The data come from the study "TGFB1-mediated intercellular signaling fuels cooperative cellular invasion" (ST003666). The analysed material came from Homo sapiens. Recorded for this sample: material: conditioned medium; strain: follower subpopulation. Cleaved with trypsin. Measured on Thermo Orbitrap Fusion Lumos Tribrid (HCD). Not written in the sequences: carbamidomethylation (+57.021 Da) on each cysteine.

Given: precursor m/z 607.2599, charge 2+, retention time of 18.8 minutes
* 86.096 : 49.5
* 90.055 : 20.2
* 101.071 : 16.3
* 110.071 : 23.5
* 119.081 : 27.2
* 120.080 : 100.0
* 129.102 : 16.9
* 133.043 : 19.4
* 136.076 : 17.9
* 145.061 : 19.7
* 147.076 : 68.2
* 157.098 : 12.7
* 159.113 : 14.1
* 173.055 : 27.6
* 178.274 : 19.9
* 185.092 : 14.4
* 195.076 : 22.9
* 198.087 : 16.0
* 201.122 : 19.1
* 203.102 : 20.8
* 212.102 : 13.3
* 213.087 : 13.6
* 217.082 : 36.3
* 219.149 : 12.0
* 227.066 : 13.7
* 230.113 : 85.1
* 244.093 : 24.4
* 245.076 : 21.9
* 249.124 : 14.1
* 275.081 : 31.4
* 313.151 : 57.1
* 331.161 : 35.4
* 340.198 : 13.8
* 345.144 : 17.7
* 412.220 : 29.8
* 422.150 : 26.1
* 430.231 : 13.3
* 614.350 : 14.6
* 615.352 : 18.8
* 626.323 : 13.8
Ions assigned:
ion	m/z
y1 +A	90.055
y2 +G	147.076
b2 +TQ	230.113
b3 +T	331.161
b4 +V	430.231
y3-H2O	244.093
b2-H2O	212.102
b2-NH3	213.087
b3-H2O	313.151
b4-H2O	412.220
int DG-CO	145.061
int DG	173.055
int TV	201.122
int TD	217.082
int FT	249.124
int CN	275.081
int CNF	422.150
immonium Q	101.071
immonium F	120.080
immonium C(cam)	133.043
Suggested sequence: TQTVCNFTDGA (very high)
PTMs: only the fixed ones | Chemical formula: C49H76N14O20S | Calculated monoisotopic mass: 1212.5081 Da | Precursor mass error: -2.4 ppm | Bonds covered: 5 of 10 | Observed mass: 1212.505 Da | Order not fixed by the main ion series: T1-Q2, C5-D9